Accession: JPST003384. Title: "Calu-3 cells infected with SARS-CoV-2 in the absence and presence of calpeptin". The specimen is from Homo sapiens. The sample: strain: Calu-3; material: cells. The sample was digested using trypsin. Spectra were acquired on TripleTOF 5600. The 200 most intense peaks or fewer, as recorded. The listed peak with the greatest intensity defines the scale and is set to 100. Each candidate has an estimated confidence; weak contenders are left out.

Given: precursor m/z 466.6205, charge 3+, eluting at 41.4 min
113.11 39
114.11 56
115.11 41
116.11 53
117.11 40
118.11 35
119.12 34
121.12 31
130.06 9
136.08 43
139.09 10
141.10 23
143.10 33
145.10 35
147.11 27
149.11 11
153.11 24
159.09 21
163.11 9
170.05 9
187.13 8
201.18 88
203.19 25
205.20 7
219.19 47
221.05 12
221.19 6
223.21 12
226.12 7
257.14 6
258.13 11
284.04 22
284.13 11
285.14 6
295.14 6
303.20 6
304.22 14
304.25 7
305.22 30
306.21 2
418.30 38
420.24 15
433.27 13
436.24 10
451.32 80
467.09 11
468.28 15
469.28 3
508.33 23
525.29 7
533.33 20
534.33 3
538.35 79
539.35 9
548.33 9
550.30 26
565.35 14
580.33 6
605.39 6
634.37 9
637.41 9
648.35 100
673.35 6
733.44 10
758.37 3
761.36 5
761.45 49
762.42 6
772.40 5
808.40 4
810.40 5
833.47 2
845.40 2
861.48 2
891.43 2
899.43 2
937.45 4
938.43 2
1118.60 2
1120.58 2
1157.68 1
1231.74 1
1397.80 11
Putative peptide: [iTRAQ8plex]-LDDLVSK[iTRAQ8plex]
Chance of being right: 95%
Calculated monoisotopic mass: 1396.8387 Da | Share of listed intensity explained: 46% | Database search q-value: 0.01 | Protein: Synaptobrevin homolog YKT6 (YKT6, O15498) | Precursor neutral mass: 1396.840 Da
Peak labels:
  451.32 y1
  538.35 y2
  433.27 y5 2+
  418.30 b1
  533.33 b2
  648.35 b3
  761.45 b4
  733.44 a4
  113.11 tag reporter
  114.11 tag reporter
  115.11 tag reporter
  116.11 tag reporter
  117.11 tag reporter
  118.11 tag reporter
  119.12 tag reporter
  121.12 tag reporter
  534.33 b2 isotope